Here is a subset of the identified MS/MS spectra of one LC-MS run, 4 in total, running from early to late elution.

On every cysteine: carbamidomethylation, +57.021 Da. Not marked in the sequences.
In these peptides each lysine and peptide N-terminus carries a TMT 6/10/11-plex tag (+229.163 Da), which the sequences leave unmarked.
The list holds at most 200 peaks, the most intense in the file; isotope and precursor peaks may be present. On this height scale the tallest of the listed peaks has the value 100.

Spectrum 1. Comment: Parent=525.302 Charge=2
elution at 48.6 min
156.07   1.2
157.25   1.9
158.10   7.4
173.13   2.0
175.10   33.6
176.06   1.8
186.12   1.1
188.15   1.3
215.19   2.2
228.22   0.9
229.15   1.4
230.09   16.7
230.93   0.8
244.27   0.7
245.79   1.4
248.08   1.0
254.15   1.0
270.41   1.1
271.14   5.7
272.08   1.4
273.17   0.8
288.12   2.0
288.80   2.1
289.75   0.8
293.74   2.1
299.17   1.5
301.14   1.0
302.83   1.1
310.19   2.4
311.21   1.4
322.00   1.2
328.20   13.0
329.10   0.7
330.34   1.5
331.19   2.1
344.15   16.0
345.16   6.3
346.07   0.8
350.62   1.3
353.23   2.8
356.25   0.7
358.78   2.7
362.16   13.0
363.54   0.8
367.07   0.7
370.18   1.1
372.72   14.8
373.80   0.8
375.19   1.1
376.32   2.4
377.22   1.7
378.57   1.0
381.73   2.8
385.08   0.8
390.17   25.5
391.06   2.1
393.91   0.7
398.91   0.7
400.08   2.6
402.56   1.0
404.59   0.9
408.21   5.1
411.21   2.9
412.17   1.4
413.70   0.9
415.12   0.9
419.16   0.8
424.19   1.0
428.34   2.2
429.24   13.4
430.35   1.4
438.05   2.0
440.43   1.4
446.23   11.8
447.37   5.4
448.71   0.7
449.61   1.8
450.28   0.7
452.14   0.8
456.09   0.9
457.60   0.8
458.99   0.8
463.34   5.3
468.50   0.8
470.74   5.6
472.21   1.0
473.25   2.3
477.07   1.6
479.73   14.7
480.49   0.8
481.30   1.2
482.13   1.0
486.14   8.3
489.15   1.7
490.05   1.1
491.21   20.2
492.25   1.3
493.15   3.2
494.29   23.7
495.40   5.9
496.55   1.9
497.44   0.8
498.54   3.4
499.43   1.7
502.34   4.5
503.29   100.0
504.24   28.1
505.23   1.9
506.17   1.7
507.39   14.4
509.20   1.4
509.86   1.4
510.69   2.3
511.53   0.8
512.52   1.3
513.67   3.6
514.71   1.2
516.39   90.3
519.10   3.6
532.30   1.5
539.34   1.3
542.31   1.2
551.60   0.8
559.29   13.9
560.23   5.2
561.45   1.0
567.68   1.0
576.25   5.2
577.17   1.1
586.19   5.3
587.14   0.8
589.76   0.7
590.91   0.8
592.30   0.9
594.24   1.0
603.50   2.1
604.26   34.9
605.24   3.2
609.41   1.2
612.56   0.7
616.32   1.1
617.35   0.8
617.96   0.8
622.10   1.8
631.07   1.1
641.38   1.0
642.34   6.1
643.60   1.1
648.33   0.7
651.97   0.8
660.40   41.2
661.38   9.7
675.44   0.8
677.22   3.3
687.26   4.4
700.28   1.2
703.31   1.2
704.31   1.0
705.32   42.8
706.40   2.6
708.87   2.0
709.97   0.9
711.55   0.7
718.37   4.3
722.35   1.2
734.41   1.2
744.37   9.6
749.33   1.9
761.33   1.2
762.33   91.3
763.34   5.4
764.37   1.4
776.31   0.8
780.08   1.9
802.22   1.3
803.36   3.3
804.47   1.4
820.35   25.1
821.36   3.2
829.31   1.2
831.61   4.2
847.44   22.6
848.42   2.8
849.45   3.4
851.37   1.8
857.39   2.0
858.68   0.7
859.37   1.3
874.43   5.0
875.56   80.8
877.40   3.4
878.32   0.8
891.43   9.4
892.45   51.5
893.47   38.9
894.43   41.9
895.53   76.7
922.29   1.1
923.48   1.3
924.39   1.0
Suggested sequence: CTLTGLR (99%)
PTMs: only the fixed ones; Molecular formula: C41[13C]4H81N12[15N]O13S; Calculated mass: 1048.5902 Da
Fragment matches: 762.33: b5, 516.39: parent-H2O(2+), 875.56: b6, 705.32: b4, 660.40: y6, 604.26: b3, 175.10: y1, 390.17: b1, 847.44: a6, 491.21: b2, 559.29: y5, 429.24: y4-NH3, 328.20: y3-NH3, 362.16: a1, 446.23: y4, 661.38: y6+i, 744.37: b5-H2O, 158.10: y1-NH3, 345.16: y3, 642.34: y6-H2O, 763.34: b5+i, 586.19: b3-H2O, 576.25: a3, 560.23: y5+i, 687.26: b4-H2O, 605.24: b3+i, 706.40: b4+i, 473.25: b2-H2O, 391.06: b1+i, 857.39: b6-H2O, 430.35: y4-NH3+i, 492.25: b2+i, 587.14: b3-H2O+i

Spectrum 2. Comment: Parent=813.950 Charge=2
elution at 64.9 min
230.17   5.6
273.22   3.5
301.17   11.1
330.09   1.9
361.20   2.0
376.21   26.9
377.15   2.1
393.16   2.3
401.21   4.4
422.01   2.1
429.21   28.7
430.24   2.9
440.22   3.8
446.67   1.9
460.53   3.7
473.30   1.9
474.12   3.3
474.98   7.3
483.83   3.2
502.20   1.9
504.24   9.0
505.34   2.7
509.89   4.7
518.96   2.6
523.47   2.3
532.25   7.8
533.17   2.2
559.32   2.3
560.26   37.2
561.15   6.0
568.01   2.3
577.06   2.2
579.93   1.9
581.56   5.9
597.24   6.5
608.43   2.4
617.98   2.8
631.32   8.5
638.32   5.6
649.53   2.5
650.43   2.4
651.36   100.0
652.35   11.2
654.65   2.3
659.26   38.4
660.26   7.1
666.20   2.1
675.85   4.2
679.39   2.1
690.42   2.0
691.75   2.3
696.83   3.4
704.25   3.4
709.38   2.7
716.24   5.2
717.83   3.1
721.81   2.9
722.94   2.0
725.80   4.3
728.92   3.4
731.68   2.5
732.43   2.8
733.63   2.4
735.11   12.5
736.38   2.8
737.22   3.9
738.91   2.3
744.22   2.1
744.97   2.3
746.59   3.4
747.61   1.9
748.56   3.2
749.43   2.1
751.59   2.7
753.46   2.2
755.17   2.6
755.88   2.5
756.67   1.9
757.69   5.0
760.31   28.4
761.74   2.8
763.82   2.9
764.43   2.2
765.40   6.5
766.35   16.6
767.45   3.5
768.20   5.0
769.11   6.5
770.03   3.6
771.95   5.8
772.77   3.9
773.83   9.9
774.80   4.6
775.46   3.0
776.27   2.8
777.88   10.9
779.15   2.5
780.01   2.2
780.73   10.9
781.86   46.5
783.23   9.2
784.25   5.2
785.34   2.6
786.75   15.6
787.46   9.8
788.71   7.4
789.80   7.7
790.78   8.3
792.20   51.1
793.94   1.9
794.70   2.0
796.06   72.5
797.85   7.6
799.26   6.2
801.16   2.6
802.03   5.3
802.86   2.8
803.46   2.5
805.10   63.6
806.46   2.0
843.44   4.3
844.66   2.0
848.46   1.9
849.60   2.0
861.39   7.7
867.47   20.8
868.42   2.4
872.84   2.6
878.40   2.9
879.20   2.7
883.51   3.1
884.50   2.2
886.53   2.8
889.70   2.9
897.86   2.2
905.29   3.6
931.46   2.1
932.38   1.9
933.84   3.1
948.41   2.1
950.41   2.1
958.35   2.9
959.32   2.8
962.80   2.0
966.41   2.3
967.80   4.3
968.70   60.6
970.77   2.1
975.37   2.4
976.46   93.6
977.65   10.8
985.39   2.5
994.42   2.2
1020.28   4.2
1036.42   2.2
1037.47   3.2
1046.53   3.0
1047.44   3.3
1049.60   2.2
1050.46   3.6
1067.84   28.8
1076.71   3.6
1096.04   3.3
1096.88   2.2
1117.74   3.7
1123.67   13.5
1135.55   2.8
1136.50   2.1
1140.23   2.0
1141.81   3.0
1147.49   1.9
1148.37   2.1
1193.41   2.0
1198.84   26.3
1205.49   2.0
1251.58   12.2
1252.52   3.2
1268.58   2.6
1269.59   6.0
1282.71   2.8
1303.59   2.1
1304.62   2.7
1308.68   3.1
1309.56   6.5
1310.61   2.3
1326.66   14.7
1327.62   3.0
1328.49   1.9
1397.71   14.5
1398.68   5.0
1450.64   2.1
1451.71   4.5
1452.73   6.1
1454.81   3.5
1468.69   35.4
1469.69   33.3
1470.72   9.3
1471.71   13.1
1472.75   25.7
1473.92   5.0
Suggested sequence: AQMVTTDFQK (99%)
PTMs: only the fixed ones; Molecular formula: C66[13C]8H121N15[15N]2O21S; Calculated mass: 1625.8853 Da
Fragment matches: 651.36: y3, 976.46: b7, 805.10: parent-H2O(2+), 968.70: y6, 659.26: b4, 560.26: b3, 429.21: b2, 760.31: b5, 376.21: y1, 867.47: y5, 766.35: y4, 1326.66: y9, 1123.67: b8, 1251.58: b9, 652.35: y3+i, 301.17: b1, 977.65: b7+i, 504.24: y2, 631.32: a4, 532.25: a3, 861.39: b6, 660.26: b4+i, 561.15: b3+i, 401.21: a2, 843.44: b6-H2O, 273.22: a1, 767.45: y4+i, 1252.52: b9+i, 1308.68: y9-H2O, 1327.62: y9+i, 430.24: b2+i, 505.34: y2+i, 868.42: y5+i, 377.15: y1+i

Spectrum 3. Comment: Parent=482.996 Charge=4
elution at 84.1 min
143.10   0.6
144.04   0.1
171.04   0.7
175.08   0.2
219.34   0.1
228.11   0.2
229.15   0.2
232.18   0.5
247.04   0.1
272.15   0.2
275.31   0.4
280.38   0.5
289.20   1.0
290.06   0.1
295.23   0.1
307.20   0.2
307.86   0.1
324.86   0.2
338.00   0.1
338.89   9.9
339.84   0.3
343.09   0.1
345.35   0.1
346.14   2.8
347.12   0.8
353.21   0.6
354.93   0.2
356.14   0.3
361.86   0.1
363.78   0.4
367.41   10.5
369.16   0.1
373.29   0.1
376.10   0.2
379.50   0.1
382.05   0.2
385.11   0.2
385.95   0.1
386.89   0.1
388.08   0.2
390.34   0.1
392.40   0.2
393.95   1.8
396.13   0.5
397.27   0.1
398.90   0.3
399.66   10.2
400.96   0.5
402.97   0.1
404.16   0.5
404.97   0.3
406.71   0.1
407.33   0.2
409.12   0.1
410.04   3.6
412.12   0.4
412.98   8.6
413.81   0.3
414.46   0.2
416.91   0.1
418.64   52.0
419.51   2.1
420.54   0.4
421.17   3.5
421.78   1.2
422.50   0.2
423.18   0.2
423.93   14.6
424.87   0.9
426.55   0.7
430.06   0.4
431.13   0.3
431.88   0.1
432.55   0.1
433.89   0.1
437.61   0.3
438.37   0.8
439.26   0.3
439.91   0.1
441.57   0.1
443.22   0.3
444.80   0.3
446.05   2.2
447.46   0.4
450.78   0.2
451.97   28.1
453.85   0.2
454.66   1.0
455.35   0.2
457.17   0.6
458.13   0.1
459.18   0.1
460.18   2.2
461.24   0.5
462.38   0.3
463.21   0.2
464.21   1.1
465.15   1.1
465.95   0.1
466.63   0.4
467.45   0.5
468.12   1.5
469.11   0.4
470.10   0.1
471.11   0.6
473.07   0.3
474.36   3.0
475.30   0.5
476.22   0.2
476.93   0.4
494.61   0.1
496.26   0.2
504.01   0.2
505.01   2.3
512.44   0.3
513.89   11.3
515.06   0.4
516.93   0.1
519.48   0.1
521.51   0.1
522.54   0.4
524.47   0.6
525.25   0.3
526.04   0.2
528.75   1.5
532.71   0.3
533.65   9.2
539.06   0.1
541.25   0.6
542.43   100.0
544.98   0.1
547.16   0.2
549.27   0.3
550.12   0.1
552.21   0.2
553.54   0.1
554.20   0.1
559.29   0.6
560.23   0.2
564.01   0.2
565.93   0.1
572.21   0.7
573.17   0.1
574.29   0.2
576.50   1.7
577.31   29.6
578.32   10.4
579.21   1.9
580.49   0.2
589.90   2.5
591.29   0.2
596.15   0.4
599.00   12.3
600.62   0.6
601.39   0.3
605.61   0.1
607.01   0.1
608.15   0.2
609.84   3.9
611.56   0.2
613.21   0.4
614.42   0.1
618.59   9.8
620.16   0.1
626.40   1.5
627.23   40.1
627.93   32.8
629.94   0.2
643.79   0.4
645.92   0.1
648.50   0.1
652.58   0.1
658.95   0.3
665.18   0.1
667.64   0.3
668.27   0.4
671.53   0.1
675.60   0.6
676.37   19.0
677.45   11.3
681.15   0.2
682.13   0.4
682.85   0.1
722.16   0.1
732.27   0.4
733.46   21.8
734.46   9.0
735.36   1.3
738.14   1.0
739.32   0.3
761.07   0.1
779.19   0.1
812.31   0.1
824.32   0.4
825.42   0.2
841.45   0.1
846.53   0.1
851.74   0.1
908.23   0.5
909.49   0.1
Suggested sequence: FSLVGIGGQDLNEGNR plus an aluminium ion in place of three protons (+23.958 Da), site not determined (90%)
Fragment matches: 542.43: y10(2+), 627.23: y12(2+), 577.31: b3, 733.46: b5 or y14(2+), 676.37: b4, 423.93: b6(2+), 599.00: y11(2+), 513.89: y9(2+), 367.41: b5(2+), 578.32: b3+i, 338.89: b4(2+), 533.65: y10-NH3(2+) or y10-H2O(2+), 421.17: y7(2+), 346.14: y3, 589.90: y11-H2O(2+)

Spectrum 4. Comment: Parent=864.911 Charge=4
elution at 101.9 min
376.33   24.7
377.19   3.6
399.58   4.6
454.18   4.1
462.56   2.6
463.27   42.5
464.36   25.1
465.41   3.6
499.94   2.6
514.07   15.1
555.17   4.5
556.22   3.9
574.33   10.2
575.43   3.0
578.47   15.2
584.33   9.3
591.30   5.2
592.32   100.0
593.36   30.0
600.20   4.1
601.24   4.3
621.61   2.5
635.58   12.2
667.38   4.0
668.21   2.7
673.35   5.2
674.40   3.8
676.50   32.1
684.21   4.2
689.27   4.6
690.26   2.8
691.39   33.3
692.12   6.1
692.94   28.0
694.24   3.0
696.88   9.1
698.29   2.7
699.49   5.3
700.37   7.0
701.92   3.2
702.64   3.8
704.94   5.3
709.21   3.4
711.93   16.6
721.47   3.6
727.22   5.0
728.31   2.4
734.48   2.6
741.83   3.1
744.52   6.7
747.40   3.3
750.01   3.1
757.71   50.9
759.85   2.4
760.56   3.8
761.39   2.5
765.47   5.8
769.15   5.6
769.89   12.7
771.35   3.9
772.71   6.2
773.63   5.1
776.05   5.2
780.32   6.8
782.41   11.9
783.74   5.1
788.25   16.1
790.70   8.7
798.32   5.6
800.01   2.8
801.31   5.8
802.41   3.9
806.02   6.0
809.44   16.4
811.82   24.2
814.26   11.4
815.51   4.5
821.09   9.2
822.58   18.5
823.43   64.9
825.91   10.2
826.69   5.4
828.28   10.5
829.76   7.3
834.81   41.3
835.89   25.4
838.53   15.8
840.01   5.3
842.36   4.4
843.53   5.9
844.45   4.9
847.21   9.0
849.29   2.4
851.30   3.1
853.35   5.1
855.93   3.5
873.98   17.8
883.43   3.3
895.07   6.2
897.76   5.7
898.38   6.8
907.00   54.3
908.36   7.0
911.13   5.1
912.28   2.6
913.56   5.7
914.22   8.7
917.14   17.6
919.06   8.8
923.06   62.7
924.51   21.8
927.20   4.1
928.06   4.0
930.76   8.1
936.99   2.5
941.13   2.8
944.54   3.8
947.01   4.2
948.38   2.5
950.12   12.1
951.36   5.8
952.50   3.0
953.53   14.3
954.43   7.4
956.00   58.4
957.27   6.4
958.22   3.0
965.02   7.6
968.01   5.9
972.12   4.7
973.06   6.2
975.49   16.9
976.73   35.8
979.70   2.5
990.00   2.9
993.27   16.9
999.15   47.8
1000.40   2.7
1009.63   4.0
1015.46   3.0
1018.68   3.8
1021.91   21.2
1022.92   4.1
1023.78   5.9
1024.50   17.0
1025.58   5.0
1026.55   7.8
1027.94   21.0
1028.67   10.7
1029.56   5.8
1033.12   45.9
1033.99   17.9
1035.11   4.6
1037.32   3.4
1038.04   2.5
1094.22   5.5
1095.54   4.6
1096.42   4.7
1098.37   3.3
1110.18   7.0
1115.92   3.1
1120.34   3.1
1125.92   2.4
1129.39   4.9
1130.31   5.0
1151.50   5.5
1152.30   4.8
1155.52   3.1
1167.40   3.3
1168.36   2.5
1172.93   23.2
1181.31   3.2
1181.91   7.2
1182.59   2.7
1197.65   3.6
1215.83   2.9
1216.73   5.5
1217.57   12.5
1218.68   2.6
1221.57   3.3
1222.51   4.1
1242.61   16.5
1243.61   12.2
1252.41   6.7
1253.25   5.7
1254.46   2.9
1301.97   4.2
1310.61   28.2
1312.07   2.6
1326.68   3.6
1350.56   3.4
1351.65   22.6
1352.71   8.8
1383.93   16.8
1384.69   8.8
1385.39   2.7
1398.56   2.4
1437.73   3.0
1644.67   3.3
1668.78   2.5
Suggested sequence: SHCIAEVENDEMPADLPSLAADFVESK with an aluminium ion in place of three protons (+23.958 Da); the site is not settled (90%)
Fragment matches: 592.32: y3, 907.00: y15(2+) or b14(2+), 757.71: b11(2+), 1033.12: b16(2+), 463.27: y2, 976.73: b15(2+), 691.39: y4, 593.36: y3+i, 692.94: b10(2+), 376.33: y1, 1024.50: y7, 1383.93: b23(2+), 838.53: y5, 578.47: b8(2+), 514.07: b7(2+), 953.53: y6, 635.58: b9(2+), 574.33: y3-H2O, 696.88: y11(2+), 1026.55: b7, 954.43: y6+i, 798.32: b5, 1025.58: y7+i, 1095.54: y8, 454.18: b2, 377.19: y1+i, 1155.52: b8, 575.43: y3-H2O+i

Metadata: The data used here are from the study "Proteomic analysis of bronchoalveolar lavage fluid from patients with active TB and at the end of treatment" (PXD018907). This one is from Homo sapiens. Sample details: material: bronchoalveolar lavage fluid supernatant; mixed groups: active TB pretreatment and end of treatment in one TMT set; extract: albumin and IgG depleted, C18 StageTip fractionated peptides; fraction: fraction 5. Cleaved with trypsin. Mass spectrometer Orbitrap Fusion Lumos, fragmentation CID. Low-resolution MS/MS; allow 0.5 m/z on fragment masses.